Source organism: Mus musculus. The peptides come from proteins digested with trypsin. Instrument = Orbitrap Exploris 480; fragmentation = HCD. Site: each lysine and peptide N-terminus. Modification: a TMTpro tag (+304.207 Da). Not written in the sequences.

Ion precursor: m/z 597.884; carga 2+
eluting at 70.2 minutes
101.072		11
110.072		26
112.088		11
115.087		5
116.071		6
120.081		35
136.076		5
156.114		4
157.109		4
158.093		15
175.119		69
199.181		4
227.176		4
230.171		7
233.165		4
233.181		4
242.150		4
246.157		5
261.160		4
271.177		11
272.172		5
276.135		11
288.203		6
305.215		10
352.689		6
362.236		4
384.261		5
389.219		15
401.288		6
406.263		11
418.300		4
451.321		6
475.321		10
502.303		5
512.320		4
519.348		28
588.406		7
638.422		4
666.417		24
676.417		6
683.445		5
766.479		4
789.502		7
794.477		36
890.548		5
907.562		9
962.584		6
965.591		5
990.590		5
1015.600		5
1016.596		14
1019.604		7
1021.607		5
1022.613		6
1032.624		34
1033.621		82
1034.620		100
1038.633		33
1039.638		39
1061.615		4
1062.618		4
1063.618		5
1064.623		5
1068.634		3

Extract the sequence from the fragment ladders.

At charge 2+, a precursor m/z of 597.884 gives a neutral mass of 1193.753 Da.

y ions, from the C-terminus, starting at water plus a proton (19.018):
y1 175.119: +156.101 = R
y2 288.203: +113.084 = L/I
y3 401.288: +113.085 = L/I
y5 676.417: +275.129 = a gap (could be F + Q, in either order)
y6 789.502: +113.085 = L/I
What remains between the final y ion and the whole peptide (MH+)? 405.26 = T with the terminal +304.21

b series, N-terminal end first, starting from the mass of a proton (1.007):
b1 406.263: +405.256 = T with the terminal +304.21
b2 519.348: +113.085 = L/I
b3 666.417: +147.069 = F
b4 794.477: +128.060 = Q
b5 907.562: +113.085 = L/I
Gap between the last b ion and the whole peptide (MH+, less water): 269.19 = a gap (could be L/I + R, in either order)

Sequence matched: TLFQLLR (theoretical mass 1193.746 Da). The steps do not tell L from I, so the letters chosen there are not shown by the ladders.

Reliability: 0.99
What each peak is: Imm-Q (101.072), Imm-R-17 (112.088), Imm-F (120.081), y1-18 (157.109), y1-17 (158.093), y1 (175.119), y2-17 (271.177), y2 (288.203), whole tag (305.215), y3-17 (384.261), LFQ internal (389.219), y3 (401.288), b1 (406.263), LFQL internal (502.303), y4-17 (512.320), b2 (519.348), a3 (638.422), b3 (666.417), y5 (676.417), a4 (766.479), y6 (789.502), b4 (794.477), b5 (907.562)